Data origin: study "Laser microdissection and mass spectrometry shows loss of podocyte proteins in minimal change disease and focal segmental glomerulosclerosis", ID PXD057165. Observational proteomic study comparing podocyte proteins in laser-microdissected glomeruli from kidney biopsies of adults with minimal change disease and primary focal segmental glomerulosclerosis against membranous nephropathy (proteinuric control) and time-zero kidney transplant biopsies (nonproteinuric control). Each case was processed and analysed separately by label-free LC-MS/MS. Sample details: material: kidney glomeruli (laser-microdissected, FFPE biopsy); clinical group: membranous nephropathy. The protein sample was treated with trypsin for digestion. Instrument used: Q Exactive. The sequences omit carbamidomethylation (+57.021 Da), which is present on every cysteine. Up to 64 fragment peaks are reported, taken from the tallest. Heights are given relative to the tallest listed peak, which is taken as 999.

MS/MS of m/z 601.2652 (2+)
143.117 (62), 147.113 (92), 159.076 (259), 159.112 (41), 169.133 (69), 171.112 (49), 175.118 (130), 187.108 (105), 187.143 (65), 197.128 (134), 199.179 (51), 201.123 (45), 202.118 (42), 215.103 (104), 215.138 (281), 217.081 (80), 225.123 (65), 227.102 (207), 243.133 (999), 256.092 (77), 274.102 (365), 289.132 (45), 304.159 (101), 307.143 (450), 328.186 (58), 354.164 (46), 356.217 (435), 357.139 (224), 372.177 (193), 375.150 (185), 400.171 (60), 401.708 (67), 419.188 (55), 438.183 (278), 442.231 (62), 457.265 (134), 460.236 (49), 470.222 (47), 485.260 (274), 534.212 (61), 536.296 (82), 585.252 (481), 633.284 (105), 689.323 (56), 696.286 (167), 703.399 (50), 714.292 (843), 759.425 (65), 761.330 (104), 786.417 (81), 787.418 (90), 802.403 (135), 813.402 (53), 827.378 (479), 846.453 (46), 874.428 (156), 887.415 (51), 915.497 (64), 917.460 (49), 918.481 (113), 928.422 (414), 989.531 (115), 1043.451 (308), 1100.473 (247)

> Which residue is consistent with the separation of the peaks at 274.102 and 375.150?
Spacing 101.048 -> threonine (T), residue mass 101.048.

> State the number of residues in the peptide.
Peptide length = 10 residues.

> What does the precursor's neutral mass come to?
1200.516 Da, the result of (m/z minus 1.00728) times 2.

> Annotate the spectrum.
y1	147.113
y2	307.143
y3	438.183
y4	585.252
y5	714.292
y6	827.378
y7	928.422
y8	1043.451
y9	1100.473
b2	159.076
b3	274.102
b4	375.150
y2-H2O	289.132
y5-H2O	696.286
b3-H2O	256.092
b4-H2O	357.139
b5-H2O	470.222
internal TI-CO	187.143
internal TI-H2O	197.128
internal TI	215.138
internal DT	217.081
internal IE-H2O	225.123
internal IE	243.133

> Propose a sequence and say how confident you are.
TGDTIEFMCK (very high)

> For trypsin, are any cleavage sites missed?
No site was missed.

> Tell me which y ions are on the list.
y1, y2, y3, y4, y5, y6, y7, y8 and y9.